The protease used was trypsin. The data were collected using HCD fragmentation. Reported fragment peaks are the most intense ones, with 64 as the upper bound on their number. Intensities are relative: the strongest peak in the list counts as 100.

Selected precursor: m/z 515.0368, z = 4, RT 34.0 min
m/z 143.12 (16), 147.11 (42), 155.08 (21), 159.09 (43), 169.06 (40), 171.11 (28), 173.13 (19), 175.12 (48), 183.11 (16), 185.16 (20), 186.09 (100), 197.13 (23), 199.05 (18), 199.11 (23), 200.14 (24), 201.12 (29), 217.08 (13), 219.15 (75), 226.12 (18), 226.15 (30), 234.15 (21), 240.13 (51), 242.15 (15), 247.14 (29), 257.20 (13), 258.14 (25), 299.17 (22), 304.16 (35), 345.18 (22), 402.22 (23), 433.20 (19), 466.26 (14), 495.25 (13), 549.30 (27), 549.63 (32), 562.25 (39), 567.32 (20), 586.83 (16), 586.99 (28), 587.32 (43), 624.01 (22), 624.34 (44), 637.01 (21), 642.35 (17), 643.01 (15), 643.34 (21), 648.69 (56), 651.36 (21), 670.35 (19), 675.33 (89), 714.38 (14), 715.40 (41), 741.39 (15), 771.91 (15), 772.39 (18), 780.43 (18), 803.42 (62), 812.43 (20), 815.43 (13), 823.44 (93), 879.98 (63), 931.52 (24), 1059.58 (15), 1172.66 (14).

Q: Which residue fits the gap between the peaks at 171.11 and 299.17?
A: They sit 128.06 apart, and that matches glutamine (Q) (residue mass 128.06).

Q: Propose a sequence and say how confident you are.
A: IGQLSEKEIQKKIEEER (prob. 99%)

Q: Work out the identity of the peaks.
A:
m/z 143.12: a2+
m/z 171.11: b2+
m/z 173.13: internal LS-CO
m/z 175.12: y1+
m/z 183.11: internal LS-H2O
m/z 186.09: internal GQ
m/z 201.12: internal LS
m/z 217.08: internal SE
m/z 240.13: internal EK-H2O
m/z 242.15: internal QL
m/z 257.20: internal KK
m/z 258.14: internal EK
m/z 299.17: b3+
m/z 304.16: y2+
m/z 345.18: internal SEK
m/z 402.22: y6++
m/z 433.20: y3+
m/z 466.26: y7++
m/z 549.30: y13+++
m/z 549.63: y13+++ M+1
m/z 562.25: y4+
m/z 586.83: y9++
m/z 586.99: y14+++
m/z 587.32: y14+++ M+1
m/z 642.35: y10-H2O++
m/z 648.69: y16+++
m/z 651.36: y10++
m/z 675.33: y5+
m/z 715.40: y11++
m/z 803.42: y6+
m/z 823.44: y13++
m/z 879.98: y14++
m/z 931.52: y7+
m/z 1059.58: y8+
m/z 1172.66: y9+

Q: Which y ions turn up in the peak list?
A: y1, y2, y3, y4, y5, y6, y7, y8, y9, y10, y11, y13, y14 and y16.

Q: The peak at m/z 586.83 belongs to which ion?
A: The ion y9++ accounts for m/z 586.83: the last 9 residues (IQKKIEEER), charge 2+.

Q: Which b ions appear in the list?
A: b2 and b3.